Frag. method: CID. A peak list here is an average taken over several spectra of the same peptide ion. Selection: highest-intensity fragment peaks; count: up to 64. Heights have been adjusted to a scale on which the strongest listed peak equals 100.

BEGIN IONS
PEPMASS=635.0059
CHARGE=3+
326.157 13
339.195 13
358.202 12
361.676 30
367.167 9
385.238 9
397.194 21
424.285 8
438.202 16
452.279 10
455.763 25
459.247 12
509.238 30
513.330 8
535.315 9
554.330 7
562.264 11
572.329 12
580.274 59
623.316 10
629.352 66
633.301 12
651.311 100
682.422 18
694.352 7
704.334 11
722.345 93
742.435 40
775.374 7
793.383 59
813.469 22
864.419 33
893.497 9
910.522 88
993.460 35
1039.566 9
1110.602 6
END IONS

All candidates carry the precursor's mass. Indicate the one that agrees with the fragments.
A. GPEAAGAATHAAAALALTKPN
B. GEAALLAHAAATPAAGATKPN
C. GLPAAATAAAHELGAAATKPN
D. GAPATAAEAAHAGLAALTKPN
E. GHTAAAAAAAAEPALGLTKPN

It is E, GHTAAAAAAAAEPALGLTKPN.

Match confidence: 99%
Assigned peaks:
651.311 b8
722.345 b9
910.522 y9
629.352 y6
580.274 b7
793.383 b10
742.435 y7
993.460 b12
864.419 b11
509.238 b6
361.676 b9 2+
455.763 y9 2+
813.469 y8
397.194 b10 2+
438.202 b5
339.195 PALG internal
326.157 b8 2+
358.202 y3
459.247 y4
572.329 y5
633.301 b8-H2O
704.334 b9-H2O
562.264 b7-H2O
623.316 a8
452.279 PALGL internal
367.167 b4
893.497 y9-NH3
385.238 LGLT internal
1039.566 y10
775.374 b10-H2O
694.352 a9
1110.602 y11